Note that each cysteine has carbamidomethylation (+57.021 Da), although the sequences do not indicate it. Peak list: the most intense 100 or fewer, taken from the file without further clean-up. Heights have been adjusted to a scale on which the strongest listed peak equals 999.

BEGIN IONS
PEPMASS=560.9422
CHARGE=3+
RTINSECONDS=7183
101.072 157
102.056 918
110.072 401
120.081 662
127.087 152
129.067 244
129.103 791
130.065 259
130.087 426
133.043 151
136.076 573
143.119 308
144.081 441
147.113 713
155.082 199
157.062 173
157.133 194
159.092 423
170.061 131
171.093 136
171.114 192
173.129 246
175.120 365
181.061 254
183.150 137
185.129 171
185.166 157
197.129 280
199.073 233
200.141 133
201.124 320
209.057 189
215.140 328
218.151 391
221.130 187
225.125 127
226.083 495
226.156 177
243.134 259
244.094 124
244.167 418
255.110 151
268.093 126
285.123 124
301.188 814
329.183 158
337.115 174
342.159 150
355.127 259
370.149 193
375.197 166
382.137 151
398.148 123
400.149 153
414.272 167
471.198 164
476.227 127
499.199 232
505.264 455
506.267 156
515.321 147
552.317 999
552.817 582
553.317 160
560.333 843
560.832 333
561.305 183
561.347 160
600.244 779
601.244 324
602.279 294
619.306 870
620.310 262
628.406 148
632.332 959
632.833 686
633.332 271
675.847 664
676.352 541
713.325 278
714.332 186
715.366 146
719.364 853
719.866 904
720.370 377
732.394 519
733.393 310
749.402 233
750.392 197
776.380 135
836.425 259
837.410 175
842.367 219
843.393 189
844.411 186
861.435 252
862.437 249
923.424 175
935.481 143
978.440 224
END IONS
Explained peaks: 147.113 y1+ +K | 244.167 y2+ +P | 301.188 y3+ +G | 414.272 y4+ +I | 515.321 y5+ +T | 628.406 y6+ +I | 552.317 y10++ | 632.332 y11++ +C | 675.847 y12++ +S | 719.364 y13++ +S | 776.380 y14++ +N | 244.094 b2+ +EN | 129.103 y1-H2O+ | 130.087 y1-NH3+ | 226.156 y2-H2O+ | 226.083 b2-H2O+ | 400.149 b4-H2O+ | 102.056 a1+ | 476.227 int. GRFD | 120.081 imm F | 133.043 imm C(cam) | 552.817 y10++ iso1 | 553.317 y10++ iso2 | 632.833 y11++ iso1 | 633.332 y11++ iso2 | 676.352 y12++ iso1 | 719.866 y13++ iso1 | 720.370 y13++ iso2
Best match: ENSSCGRFDITIGPK
Match probability: 99%
Other candidates: none found
Mods: only the fixed ones | Chemical formula: C70H113N21O25S | Calculated mass: 1679.7937 Da | Explained intensity: 42% | From protein: AP-3 complex subunit mu-1 (AP3M1, Q9Y2T2) | Residues: 284-298 | Species: Homo sapiens

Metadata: Sample: Homo sapiens. Conditions of this sample: material: cell line; strain: A2780. Peptides were generated by digestion with trypsin. Fragmented using HCD.